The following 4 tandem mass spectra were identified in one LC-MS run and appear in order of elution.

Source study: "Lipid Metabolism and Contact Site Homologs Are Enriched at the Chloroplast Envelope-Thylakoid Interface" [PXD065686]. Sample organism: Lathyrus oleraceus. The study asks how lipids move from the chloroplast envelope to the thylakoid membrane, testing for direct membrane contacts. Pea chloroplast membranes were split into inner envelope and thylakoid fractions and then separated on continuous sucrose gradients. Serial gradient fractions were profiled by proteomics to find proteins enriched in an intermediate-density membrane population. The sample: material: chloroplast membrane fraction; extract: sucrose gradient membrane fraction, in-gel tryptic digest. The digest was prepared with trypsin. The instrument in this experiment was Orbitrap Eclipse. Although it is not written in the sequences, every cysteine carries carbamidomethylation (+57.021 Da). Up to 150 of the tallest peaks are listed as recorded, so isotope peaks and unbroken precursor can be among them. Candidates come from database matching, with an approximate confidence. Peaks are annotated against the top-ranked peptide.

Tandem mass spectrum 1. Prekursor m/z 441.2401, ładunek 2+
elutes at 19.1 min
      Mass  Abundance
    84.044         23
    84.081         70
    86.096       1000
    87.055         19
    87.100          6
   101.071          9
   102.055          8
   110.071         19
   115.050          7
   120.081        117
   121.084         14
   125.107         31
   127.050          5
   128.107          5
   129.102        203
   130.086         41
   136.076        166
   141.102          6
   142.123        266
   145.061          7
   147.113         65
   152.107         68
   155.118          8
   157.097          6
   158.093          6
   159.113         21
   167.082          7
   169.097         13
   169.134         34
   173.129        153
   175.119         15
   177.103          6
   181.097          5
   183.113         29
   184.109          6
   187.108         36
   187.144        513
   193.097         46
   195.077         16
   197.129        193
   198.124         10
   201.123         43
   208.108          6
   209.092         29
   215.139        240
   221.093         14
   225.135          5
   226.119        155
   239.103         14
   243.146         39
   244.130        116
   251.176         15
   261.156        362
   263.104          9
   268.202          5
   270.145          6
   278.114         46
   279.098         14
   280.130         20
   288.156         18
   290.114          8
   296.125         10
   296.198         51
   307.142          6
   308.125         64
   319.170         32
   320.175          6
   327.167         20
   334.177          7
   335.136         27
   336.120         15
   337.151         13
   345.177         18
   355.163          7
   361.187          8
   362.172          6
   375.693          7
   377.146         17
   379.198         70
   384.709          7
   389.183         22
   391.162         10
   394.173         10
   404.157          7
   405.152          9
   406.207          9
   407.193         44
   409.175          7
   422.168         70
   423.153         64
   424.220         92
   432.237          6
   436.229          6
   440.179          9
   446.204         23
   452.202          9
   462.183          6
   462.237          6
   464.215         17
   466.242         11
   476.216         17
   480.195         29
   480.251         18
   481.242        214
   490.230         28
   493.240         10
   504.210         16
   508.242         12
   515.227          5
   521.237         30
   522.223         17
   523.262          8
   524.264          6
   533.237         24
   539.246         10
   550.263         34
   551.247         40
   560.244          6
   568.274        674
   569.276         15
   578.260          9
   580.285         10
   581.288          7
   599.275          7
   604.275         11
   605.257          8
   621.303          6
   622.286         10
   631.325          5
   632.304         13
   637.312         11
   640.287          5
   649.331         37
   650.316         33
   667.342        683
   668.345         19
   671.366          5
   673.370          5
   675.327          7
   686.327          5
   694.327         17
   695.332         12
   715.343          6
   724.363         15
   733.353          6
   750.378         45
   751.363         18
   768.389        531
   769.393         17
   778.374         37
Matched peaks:
| m/z | ion |
|---|---|
| 147.113 | y1 |
| 261.156 | y2 |
| 424.220 | y3 |
| 481.242 | y4 |
| 568.274 | y5 |
| 667.342 | y6 |
| 334.177 | y6²⁺ |
| 768.389 | y7 |
| 215.139 | b2 |
| 129.102 | y1-H2O |
| 130.086 | y1-NH3 |
| 243.146 | y2-H2O |
| 244.130 | y2-NH3 |
| 406.207 | y3-H2O |
| 407.193 | y3-NH3 |
| 464.215 | y4-NH3 |
| 550.263 | y5-H2O |
| 551.247 | y5-NH3 |
| 649.331 | y6-H2O |
| 650.316 | y6-NH3 |
| 750.378 | y7-H2O |
| 751.363 | y7-NH3 |
| 375.693 | y7-H2O²⁺ |
| 197.129 | b2-H2O |
| 296.198 | b3-H2O |
| 187.144 | a2 |
| 432.237 | prec-H2O²⁺ |
| 127.050 | int. SG-H2O |
| 145.061 | int. SG |
| 159.113 | int. VS-CO |
| 169.097 | int. VS-H2O |
| 173.129 | int. TV-CO |
| 183.113 | int. TV-H2O |
| 187.108 | int. VS |
| 193.097 | int. GY-CO |
| 201.123 | int. TV |
| 221.093 | int. GY |
| 270.145 | int. TVS-H2O |
| 278.114 | int. YN |
| 288.156 | int. TVS |
| 290.114 | int. SGY-H2O |
| 308.125 | int. SGY |
| 335.136 | int. GYN |
| 345.177 | int. TVSG |
| 422.168 | int. SGYN |
| 84.081 | imm. K-NH3 |
| 86.096 | imm. L/I |
| 87.055 | imm. N |
| 136.076 | imm. Y |
| 87.100 | imm. L/I iso1 |
| 569.276 | y5 iso1 |
| 668.345 | y6 iso1 |
| 769.393 | y7 iso1 |
Possible sequences:
1. ITVSGYNK (0.99)
Residues the ladder does not order: none
Likely also present: HGGGGGGFGGGGFGSR [z=3] - y1 175.119, y3 319.170, y4 466.242, b7 480.195, y5 523.262, y6 580.285, y8 694.327

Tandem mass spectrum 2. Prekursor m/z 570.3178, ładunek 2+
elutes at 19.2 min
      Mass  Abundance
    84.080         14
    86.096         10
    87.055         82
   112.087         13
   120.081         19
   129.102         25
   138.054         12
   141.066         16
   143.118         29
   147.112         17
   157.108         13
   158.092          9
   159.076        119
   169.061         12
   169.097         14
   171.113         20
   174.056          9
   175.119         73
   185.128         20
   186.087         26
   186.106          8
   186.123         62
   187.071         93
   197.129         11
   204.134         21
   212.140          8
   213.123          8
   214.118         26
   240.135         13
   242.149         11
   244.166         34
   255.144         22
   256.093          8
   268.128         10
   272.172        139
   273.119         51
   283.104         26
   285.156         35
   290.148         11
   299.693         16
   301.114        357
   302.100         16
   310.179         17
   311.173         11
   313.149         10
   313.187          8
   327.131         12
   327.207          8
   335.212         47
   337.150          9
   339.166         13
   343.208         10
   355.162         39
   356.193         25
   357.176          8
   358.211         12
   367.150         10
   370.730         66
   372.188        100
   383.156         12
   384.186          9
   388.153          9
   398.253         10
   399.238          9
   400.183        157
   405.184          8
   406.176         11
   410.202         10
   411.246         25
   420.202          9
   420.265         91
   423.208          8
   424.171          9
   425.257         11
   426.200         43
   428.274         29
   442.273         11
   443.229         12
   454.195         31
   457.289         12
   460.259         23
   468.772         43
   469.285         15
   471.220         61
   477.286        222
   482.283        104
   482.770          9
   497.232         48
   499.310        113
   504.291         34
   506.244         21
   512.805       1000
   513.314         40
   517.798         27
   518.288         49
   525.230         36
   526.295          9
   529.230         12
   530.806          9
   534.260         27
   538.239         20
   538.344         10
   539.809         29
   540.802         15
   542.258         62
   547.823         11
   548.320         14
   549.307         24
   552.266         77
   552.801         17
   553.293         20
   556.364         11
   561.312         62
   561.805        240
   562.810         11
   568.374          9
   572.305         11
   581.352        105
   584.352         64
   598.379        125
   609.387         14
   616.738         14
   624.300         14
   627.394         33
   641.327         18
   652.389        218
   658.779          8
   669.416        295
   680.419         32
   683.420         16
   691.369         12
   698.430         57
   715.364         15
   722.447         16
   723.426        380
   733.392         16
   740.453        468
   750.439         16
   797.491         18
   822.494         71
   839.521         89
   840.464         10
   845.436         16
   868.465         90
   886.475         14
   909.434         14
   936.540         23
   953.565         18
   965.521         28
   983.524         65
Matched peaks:
| m/z | ion |
|---|---|
| 175.119 | y1 |
| 272.172 | y2 |
| 428.274 | y3 |
| 499.310 | y4 |
| 598.379 | y5 |
| 299.693 | y5²⁺ |
| 669.416 | y6 |
| 335.212 | y6²⁺ |
| 740.453 | y7 |
| 370.730 | y7²⁺ |
| 839.521 | y8 |
| 420.265 | y8²⁺ |
| 953.565 | y9 |
| 477.286 | y9²⁺ |
| 512.805 | y10²⁺ |
| 187.071 | b2 |
| 301.114 | b3 |
| 400.183 | b4 |
| 471.220 | b5 |
| 542.258 | b6 |
| 641.327 | b7 |
| 868.465 | b9 |
| 965.521 | b10 |
| 157.108 | y1-H2O |
| 158.092 | y1-NH3 |
| 255.144 | y2-NH3 |
| 411.246 | y3-NH3 |
| 482.283 | y4-NH3 |
| 581.352 | y5-NH3 |
| 652.389 | y6-NH3 |
| 723.426 | y7-NH3 |
| 822.494 | y8-NH3 |
| 936.540 | y9-NH3 |
| 468.772 | y9-NH3²⁺ |
| 504.291 | y10-NH3²⁺ |
| 169.061 | b2-H2O |
| 283.104 | b3-H2O |
| 383.156 | b4-NH3 |
| 454.195 | b5-NH3 |
| 525.230 | b6-NH3 |
| 624.300 | b7-NH3 |
| 159.076 | a2 |
| 273.119 | a3 |
| 372.188 | a4 |
| 840.464 | a9 |
| 561.312 | prec-H2O²⁺ |
| 561.805 | prec-NH3²⁺ |
| 143.118 | int. VA-CO |
| 171.113 | int. VA |
| 186.087 | int. AN |
| 186.123 | int. NV-CO |
| 214.118 | int. NV |
| 242.149 | int. VAA |
| 285.156 | int. ANV |
| 313.187 | int. AAVA |
| 356.193 | int. ANVA |
| 398.253 | int. AVAR |
| 87.055 | imm. N |
| 112.087 | imm. R-NH3 |
Possible sequences:
1. DANVAAVARPR (0.99)
Residues the ladder does not order: none

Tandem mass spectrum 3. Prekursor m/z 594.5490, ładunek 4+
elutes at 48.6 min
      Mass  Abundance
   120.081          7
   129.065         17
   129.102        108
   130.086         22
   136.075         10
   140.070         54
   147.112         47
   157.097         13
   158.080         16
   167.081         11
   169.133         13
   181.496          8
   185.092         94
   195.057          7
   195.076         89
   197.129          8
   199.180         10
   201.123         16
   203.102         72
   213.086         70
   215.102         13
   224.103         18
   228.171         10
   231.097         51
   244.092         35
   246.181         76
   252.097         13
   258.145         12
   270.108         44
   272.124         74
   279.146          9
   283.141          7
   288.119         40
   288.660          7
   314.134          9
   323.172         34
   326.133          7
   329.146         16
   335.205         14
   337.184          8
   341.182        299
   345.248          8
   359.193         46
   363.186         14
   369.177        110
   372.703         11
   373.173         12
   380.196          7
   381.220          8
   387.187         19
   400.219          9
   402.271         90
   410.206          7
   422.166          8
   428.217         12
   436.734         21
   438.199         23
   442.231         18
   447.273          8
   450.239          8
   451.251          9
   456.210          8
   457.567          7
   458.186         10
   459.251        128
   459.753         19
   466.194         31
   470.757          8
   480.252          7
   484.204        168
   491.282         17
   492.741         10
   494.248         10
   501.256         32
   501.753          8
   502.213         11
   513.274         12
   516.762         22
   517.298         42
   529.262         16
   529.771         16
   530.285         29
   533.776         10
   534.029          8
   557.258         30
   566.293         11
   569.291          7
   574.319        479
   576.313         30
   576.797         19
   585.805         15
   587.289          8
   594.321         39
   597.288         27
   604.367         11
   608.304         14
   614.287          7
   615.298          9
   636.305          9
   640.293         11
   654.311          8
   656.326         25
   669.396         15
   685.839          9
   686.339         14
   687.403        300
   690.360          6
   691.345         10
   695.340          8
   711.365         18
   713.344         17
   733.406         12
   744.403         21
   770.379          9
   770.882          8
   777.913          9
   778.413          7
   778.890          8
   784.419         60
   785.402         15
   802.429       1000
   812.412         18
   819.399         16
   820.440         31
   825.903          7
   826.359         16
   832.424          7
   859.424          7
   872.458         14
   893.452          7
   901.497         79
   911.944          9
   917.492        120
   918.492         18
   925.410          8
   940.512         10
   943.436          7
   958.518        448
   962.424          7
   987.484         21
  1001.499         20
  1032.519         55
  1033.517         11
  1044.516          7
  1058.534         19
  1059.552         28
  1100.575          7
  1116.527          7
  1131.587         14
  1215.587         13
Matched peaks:
| m/z | ion |
|---|---|
| 147.112 | y1 |
| 363.186 | y3 |
| 491.282 | y4 |
| 604.367 | y5 |
| 733.406 | y6 |
| 820.440 | y7 |
| 917.492 | y8 |
| 459.251 | y8²⁺ |
| 1032.519 | y9 |
| 516.762 | y9²⁺ |
| 1131.587 | y10 |
| 566.293 | y10²⁺ |
| 778.890 | y14²⁺ |
| 911.944 | y16²⁺ |
| 608.304 | y16³⁺ |
| 711.365 | y19³⁺ |
| 533.776 | y19⁴⁺ |
| 129.065 | b2 |
| 244.092 | b3 |
| 690.360 | b7 |
| 819.399 | b8 |
| 410.206 | b8²⁺ |
| 987.484 | b10 |
| 494.248 | b10²⁺ |
| 129.102 | y1-H2O |
| 130.086 | y1-NH3 |
| 258.145 | y2-H2O |
| 802.429 | y7-H2O |
| 685.839 | y12-H2O²⁺ |
| 686.339 | y12-NH3²⁺ |
| 770.379 | y14-NH3²⁺ |
| 614.287 | b12-NH3²⁺ |
| 270.108 | int. GDP |
| 314.134 | int. PSE |
| 329.146 | int. AQE |
| 369.177 | int. GDPV |
| 447.273 | int. PVLH |
| 576.313 | int. PVLHE |
| 640.293 | int. PAQEVD |
| 459.753 | y8²⁺ iso1 |
| 534.029 | y19⁴⁺ iso1 |
| 770.882 | y14-NH3²⁺ iso1 |
| 918.492 | y8 iso1 |
| 1033.517 | y9 iso1 |
Possible sequences:
1. AGDPVLHEPAQEVDPSEIKSEK (0.99)
Residues the ladder does not order: A1-G2, P4-L6, P9-A10, Q11-E12, S20-E21
Likely also present: ETGVDLGDGVVK [z=2] - b2 231.097, y2 246.181, b3 288.119, y3 345.248, b4 387.187, y4 402.271, b5 502.213, y5 517.298, y6 574.319, b6 615.298, y7 687.403, y9 901.497, b10 943.436, y10 958.518

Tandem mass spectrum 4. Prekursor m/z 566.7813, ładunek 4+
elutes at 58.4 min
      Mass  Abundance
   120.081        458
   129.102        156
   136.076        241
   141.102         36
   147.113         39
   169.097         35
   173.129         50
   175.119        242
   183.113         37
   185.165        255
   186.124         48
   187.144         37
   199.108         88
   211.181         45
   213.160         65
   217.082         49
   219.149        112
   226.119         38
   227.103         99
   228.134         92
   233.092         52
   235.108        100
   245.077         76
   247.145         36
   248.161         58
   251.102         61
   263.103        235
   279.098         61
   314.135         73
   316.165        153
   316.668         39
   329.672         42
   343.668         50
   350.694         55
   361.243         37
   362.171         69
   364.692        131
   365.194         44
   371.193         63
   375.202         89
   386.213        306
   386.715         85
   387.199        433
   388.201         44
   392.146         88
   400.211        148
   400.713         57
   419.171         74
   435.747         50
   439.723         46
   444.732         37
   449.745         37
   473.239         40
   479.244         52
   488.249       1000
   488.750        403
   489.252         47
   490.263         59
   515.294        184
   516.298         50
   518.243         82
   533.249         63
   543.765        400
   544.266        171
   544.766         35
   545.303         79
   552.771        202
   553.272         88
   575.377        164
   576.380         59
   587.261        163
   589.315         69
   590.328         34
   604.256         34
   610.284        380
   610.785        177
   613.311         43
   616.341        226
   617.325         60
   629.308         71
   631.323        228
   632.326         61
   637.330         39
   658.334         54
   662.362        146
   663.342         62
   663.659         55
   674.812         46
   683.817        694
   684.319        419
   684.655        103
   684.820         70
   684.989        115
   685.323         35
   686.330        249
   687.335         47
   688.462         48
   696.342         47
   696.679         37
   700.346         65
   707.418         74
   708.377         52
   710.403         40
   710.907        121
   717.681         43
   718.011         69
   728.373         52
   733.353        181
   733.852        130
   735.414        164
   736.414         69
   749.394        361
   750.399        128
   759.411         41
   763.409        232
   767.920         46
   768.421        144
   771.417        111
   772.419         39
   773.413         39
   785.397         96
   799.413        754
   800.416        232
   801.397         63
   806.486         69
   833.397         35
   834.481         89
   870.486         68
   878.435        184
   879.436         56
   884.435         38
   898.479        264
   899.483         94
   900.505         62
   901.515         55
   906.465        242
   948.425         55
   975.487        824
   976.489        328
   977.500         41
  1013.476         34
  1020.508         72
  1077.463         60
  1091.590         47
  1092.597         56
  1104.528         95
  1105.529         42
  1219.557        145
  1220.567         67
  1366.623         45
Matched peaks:
| m/z | ion |
|---|---|
| 175.119 | y1 |
| 387.199 | y3 |
| 515.294 | y4 |
| 662.362 | y5 |
| 749.394 | y6 |
| 375.202 | y6²⁺ |
| 878.435 | y7 |
| 439.723 | y7²⁺ |
| 975.487 | y8 |
| 488.249 | y8²⁺ |
| 1104.528 | y9 |
| 552.771 | y9²⁺ |
| 1219.557 | y10 |
| 610.284 | y10²⁺ |
| 1366.623 | y11 |
| 683.817 | y11²⁺ |
| 733.353 | y12²⁺ |
| 717.681 | y18³⁺ |
| 213.160 | b2 |
| 631.323 | b5 |
| 316.165 | b5²⁺ |
| 728.373 | b6 |
| 364.692 | b6²⁺ |
| 799.413 | b7 |
| 400.211 | b7²⁺ |
| 898.479 | b8 |
| 449.745 | b8²⁺ |
| 479.244 | y8-H2O²⁺ |
| 543.765 | y9-H2O²⁺ |
| 674.812 | y11-H2O²⁺ |
| 613.311 | b5-H2O |
| 735.414 | b7-CH4SO |
| 834.481 | b8-CH4SO |
| 185.165 | a2 |
| 771.417 | a7 |
| 870.486 | a8 |
| 141.102 | int. PA-CO |
| 169.097 | int. PA |
| 199.108 | int. EP-CO |
| 217.082 | int. ES |
| 219.149 | int. VF-CO |
| 227.103 | int. EP |
| 235.108 | int. SF |
| 245.077 | int. DE |
| 247.145 | int. VF |
| 263.103 | int. FD |
| 314.135 | int. PES |
| 362.171 | int. VFD |
| 392.146 | int. FDE |
| 419.171 | int. M[Oxidation]RD |
| 120.081 | imm. F |
| 316.668 | b5²⁺ iso1 |
| 365.194 | b6²⁺ iso1 |
| 388.201 | y3 iso1 |
| 400.713 | b7²⁺ iso1 |
| 488.750 | y8²⁺ iso1 |
| 489.252 | y8²⁺ iso2 |
| 516.298 | y4 iso1 |
| 544.266 | y9-H2O²⁺ iso1 |
| 544.766 | y9-H2O²⁺ iso2 |
| 553.272 | y9²⁺ iso1 |
| 610.785 | y10²⁺ iso1 |
| 632.326 | b5 iso1 |
| 684.319 | y11²⁺ iso1 |
| 684.820 | y11²⁺ iso2 |
| 685.323 | y11²⁺ iso3 |
| 718.011 | y18³⁺ iso1 |
| 733.852 | y12²⁺ iso1 |
| 736.414 | b7-CH4SO iso1 |
| 750.399 | y6 iso1 |
| 772.419 | a7 iso1 |
| 800.416 | b7 iso1 |
| 879.436 | y7 iso1 |
| 899.483 | b8 iso1 |
| 976.489 | y8 iso1 |
| 977.500 | y8 iso2 |
| 1105.529 | y9 iso1 |
| 1220.567 | y10 iso1 |
Possible sequences:
1. LVM[Oxidation]RDPAVFDEPESFKPDR (0.99)
Residues the ladder does not order: M3-D5, P17-D18
Likely also present: YDSIKGDGSSITLLTK [z=3] - y1 147.113, y2 248.161, b2 279.098, y3 361.243, y5 575.377, y6 688.462, y11 1091.590